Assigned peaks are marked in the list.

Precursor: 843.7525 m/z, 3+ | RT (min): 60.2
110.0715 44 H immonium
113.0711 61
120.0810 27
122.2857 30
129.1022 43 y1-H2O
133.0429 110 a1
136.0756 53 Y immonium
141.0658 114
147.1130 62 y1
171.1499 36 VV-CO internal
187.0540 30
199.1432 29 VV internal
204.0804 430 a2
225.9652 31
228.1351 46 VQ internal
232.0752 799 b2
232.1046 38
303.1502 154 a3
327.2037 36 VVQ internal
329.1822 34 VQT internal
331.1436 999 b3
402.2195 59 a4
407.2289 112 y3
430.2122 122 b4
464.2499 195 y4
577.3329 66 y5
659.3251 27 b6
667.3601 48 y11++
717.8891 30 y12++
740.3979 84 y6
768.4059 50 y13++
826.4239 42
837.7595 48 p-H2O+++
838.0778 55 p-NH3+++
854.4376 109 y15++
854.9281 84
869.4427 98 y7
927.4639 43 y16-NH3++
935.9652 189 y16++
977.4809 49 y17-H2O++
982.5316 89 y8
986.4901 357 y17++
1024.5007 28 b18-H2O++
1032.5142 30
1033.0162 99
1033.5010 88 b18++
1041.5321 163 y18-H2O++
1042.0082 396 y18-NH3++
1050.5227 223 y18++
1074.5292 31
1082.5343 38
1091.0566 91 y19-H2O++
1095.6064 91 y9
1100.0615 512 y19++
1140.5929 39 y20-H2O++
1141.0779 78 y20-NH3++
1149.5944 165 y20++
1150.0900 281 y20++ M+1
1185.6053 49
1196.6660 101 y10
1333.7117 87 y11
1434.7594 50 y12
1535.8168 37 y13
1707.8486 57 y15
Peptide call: C[Carbamidomethyl]AVVQTYGDTTHTLIEYLGPYK
Confidence: 0.99
Chemical formula: C114H173N27O36S | Error: +3.9 ppm | Share of listed intensity explained: 91% | Bonds covered: 18 of 21 | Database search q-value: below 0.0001 | Precursor neutral mass: 2528.236 Da | Residues the ladder does not order: C1-A2, G8-D9, P20-Y21

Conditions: The sample material stems from Scophthalmus maximus. Conditions of this sample: material: liver lipid droplets; time: 48 hours post-injection; treatment: PBS injection (control). Proteolysis was carried out with trypsin. Peptides were fragmented with HCD and the spectra were recorded on Q Exactive HF.